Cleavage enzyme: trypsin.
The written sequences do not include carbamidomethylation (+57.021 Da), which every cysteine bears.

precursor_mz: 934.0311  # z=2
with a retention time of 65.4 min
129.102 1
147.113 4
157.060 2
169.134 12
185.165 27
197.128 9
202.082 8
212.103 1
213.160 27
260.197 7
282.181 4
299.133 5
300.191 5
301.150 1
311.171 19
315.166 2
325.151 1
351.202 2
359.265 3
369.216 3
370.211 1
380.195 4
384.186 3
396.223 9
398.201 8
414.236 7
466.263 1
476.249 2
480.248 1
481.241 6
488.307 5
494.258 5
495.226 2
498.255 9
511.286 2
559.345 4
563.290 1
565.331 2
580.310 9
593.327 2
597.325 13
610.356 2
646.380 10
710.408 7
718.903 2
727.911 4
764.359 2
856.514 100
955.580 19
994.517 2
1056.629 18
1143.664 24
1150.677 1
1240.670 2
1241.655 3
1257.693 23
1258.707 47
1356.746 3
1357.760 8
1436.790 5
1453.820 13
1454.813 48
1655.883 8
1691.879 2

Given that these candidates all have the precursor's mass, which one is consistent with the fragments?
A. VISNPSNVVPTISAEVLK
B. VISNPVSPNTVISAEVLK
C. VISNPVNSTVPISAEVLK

Option: C; peptide: VISNPVNSTVPISAEVLK. The matched b and y ions number 12 for A, 13 for B and 17 for C.

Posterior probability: 0.99
What each peak is: 129.102 is y1-H2O | 147.113 is y1 | 169.134 is int(PV-CO) | 185.165 is a2 | 197.128 is int(PV) | 202.082 is int(SN) | 212.103 is int(NP) | 213.160 is b2 | 260.197 is y2 | 282.181 is b3-H2O | 299.133 is int(SNP) | 300.191 is b3 | 301.150 is int(VNS) | 311.171 is int(NPV) | 315.166 is int(ISN) | 359.265 is y3 | 396.223 is b4-H2O | 398.201 is int(SNPV) | 414.236 is b4 | 488.307 is y4 | 494.258 is b5-NH3 | 498.255 is int(PISAE) | 511.286 is b5 | 559.345 is y5 | 593.327 is b6-NH3 | 597.325 is int(PISAEV) | 610.356 is b6 | 646.380 is y6 | 718.903 is y14-NH3++ | 856.514 is y8 | 955.580 is y9 | 994.517 is b10-NH3 | 1056.629 is y10 | 1143.664 is y11 | 1240.670 is y12-NH3 | 1257.693 is y12 | 1436.790 is y14-NH3 | 1453.820 is y14